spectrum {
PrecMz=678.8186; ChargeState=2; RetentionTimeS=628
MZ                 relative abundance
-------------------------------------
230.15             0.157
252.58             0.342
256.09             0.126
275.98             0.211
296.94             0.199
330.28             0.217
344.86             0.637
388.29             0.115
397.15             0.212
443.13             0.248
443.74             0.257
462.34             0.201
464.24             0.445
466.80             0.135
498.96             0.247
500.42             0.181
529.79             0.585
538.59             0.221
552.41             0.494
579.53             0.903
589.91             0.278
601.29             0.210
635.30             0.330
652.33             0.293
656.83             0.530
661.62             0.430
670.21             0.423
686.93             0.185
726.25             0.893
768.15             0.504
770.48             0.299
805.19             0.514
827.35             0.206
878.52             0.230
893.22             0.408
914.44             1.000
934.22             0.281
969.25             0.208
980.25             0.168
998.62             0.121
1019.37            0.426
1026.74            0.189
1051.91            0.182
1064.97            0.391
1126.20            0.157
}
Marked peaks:
  914.44 y8
  579.53 y5
  726.25 y6
  464.24 y4
  670.21 p-H2O²⁺
  893.22 b8
  443.13 b4
  330.28 b3
  275.98 y2
  827.35 y7
  980.25 b9
Peptide: TDLLSTM(ox)DSTTR
Chance of being right: 99%
Modified residues: oxidation on M7
Precursor error: -0.9 ppm
Matched intensity: 34%
Source protein: 5-aminolevulinate synthase, erythroid-specific, mitochondrial (Alas2, P08680)
Location: 101-112

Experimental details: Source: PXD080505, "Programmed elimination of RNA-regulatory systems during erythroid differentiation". The study covers Homo sapiens and Mus musculus. The study asks how the CTLH (GID) ubiquitin ligase complex, directed by YPEL5, eliminates RNA-regulatory proteins during late erythropoiesis. These runs are the 12 basic reversed-phase fractions of one TMT-multiplexed proteomics experiment on sorted blood reticulocytes, apparently comparing mice deficient in UBE2H or MAEA (CTLH pathway components) with controls. Conditions of this sample: material: sorted blood reticulocytes; method: TMT multiplexed, SPS-MS3 with FAIMS; fraction: BPRP fraction 04. enzyme=trypsin. For these spectra the fragmentation method was CID. Fragment masses are of low resolution, good to about 0.5 m/z.